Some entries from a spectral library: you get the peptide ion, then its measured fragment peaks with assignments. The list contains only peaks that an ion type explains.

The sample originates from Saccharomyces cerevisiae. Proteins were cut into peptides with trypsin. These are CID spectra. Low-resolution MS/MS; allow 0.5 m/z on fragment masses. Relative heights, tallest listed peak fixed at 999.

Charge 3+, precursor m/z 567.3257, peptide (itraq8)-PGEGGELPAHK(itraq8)
<pre>
ion 831.5: 999 b6+;
ion 378.6: 963 y4++;
ion 435.3: 942 y5++;
ion 944.4: 716 b7+;
ion 451.2: 529 y1+;
ion 756.5: 517 y4+;
ion 294.6: 509 y2++ or b3++;
ion 588.2: 425 y2+ or b3+;
ion 499.6: 299 y6++;
ion 625.3: 258 b10++;
ion 561.2: 159 p-H2O+++;
ion 1112.6: 132 y8+ or b9+;
ion 659.3: 131 y3+;
ion 945.5: 115 b7+ M+1;
ion 330.1: 115 y3++;
ion 452.1: 85 y1+ M+1;
ion 702.4: 76 b5+;
ion 645.4: 50 b4+;
ion 621.3: 44 y9++;
ion 416.1: 38 b6++
</pre>
Conf.: 99%